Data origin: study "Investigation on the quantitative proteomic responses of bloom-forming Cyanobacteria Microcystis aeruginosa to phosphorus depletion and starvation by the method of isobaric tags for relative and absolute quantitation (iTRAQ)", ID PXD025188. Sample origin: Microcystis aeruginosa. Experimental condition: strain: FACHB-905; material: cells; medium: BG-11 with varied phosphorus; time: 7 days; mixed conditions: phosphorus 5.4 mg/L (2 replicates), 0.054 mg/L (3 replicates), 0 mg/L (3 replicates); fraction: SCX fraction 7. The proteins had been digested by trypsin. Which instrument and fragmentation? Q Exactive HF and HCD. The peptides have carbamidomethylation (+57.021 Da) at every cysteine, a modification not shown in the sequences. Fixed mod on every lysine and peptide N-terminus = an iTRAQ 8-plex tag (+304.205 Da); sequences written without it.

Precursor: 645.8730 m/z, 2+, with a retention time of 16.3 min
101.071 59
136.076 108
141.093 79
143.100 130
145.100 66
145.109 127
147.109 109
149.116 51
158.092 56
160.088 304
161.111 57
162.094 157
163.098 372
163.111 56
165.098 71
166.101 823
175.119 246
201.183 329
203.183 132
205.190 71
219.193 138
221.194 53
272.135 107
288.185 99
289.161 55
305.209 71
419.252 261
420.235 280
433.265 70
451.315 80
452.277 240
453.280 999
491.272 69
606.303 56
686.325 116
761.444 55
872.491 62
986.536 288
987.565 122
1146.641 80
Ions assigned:
- imm. Q, 101.071
- y1-NH3, 158.092
- y1, 175.119
- y2-NH3, 272.135
- y2, 289.161
- whole tag, 305.209
- b1, 419.252
- b4, 761.444
- y7, 872.491
Suggested sequence: NTLQQINR (fair)